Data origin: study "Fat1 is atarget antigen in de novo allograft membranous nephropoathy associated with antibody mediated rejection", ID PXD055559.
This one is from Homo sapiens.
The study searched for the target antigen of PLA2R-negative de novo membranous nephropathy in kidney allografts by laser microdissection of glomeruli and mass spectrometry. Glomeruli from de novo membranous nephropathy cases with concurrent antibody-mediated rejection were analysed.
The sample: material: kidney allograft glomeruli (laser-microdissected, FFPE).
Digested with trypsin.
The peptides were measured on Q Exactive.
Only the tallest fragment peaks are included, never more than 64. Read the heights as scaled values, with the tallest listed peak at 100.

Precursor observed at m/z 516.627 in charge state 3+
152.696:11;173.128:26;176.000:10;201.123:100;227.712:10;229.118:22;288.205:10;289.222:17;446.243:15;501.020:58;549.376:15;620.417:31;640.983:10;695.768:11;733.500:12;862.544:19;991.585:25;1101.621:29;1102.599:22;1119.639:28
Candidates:
  VESLQEEIAFLK(+14.02)K [80%]
  VESLQEEIAFLKK(+14.02) [10%]
From protein: Vimentin (VIM, P08670)
Protein positions: 224-236
Taxon: Homo sapiens
Peak assignments (top candidate):
152.696:11 unknown;173.128:26 unknown;176.000:10 unknown;201.123:100 a2;227.712:10 unknown;229.118:22 b2;288.205:10 unknown;289.222:17 y2;446.243:15 unknown;501.020:58 unknown;549.376:15 y4;620.417:31 y5;640.983:10 unknown;695.768:11 unknown;733.500:12 y6;862.544:19 y7;991.585:25 y8;1101.621:29 y9-H2O;1102.599:22 y9-NH3;1119.639:28 y9